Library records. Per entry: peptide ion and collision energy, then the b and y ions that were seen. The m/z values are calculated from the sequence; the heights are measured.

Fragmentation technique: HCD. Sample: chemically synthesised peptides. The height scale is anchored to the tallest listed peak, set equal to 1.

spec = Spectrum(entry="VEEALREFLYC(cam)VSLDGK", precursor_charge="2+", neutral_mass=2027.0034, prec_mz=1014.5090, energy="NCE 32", mass_to_charge=[147.113,204.134,229.118,319.161,358.161,429.198,432.245,487.751,519.277,544.293,618.346,625.824,698.383,705.840,778.376,798.890,827.426,835.932,900.453,941.440,964.975,974.494,1054.524,1087.578,1201.592,1250.642,1330.635,1410.672,1509.741,1596.773,1709.857,1824.884,1881.905], RelativeIntensity=[0.135,1.000,0.162,0.648,0.054,0.054,0.243,0.027,0.648,0.054,0.162,0.054,0.081,0.027,0.243,0.027,0.108,0.108,0.162,0.162,0.027,0.216,0.054,0.406,0.027,0.487,0.027,0.216,0.216,0.162,0.108,0.324,0.054], ann=["y1","y2","b2","y3","b3","b4","y4","b8++","y5","b9++","y6","b10++","b6","b11++","y7","b13++","b7","y14++","y15++","y8","y16++","b8","y9","b9","y10","b10","y11","b11","b12","b13","b14","b15","b16"])

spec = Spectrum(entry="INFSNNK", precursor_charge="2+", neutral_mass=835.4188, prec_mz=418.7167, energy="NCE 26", mass_to_charge=[147.113,228.134,261.156,305.153,362.175,375.199,462.231,609.299,723.342], RelativeIntensity=[0.020,0.410,0.100,0.020,0.010,0.150,0.380,0.980,1.000], ann=["y1","b2","y2","y5++","y6++","y3","y4","y5","y6"])

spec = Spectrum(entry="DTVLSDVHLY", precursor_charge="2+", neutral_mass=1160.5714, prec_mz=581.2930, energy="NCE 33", mass_to_charge=[182.081,217.082,295.165,316.150,432.224,531.293,646.320,733.352,846.436,945.504], RelativeIntensity=[0.732,0.628,0.384,0.302,0.570,0.372,0.174,0.988,1.000,0.244], ann=["y1","b2","y2","b3","y3","y4","y5","y6","y7","y8"])

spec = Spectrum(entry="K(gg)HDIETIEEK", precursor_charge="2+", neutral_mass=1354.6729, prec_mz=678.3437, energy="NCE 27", mass_to_charge=[147.113,276.155,380.204,405.198,419.706,476.248,495.231,518.282,540.770,557.275,605.291,608.315,619.330,737.358,748.372,838.405,861.456,951.489,976.483,1080.532,1113.542,1209.575], RelativeIntensity=[0.210,0.510,0.680,0.260,0.050,0.050,0.190,0.110,0.140,0.330,0.070,0.150,0.230,0.240,0.230,0.210,0.260,0.380,1.000,0.700,0.320,0.330], ann=["y1","y2","b2","y3","b6++","b7++","b3","y4","b8++","y9++","b9++","b4","y5","b5","y6","b6","y7","b7","y8","b8","y9","b9"])

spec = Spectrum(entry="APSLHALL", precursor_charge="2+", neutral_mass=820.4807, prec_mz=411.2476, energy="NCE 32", mass_to_charge=[132.102,169.097,245.186,253.640,256.129,289.158,345.700,369.213,375.729,453.282,506.272,566.366,577.309,653.398,690.393,750.451], RelativeIntensity=[0.310,0.180,0.170,0.630,0.030,0.080,0.010,0.020,0.390,0.200,1.000,0.050,0.220,0.220,0.040,0.110], ann=["y1","b2","y2","b5++","b3","b6++","b7++","b4","y7++","y4","b5","y5","b6","y6","b7","y7"])

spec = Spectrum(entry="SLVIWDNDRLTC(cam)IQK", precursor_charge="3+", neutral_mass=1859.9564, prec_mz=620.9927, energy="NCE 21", mass_to_charge=[201.123,300.192,413.276,574.298,599.355,631.812,724.851,781.393,830.927], RelativeIntensity=[0.490,0.320,0.070,0.030,0.010,0.140,0.810,0.980,1.000], ann=["b2","b3","b4","y9++","b5","y10++","y11++","y12++","y13++"])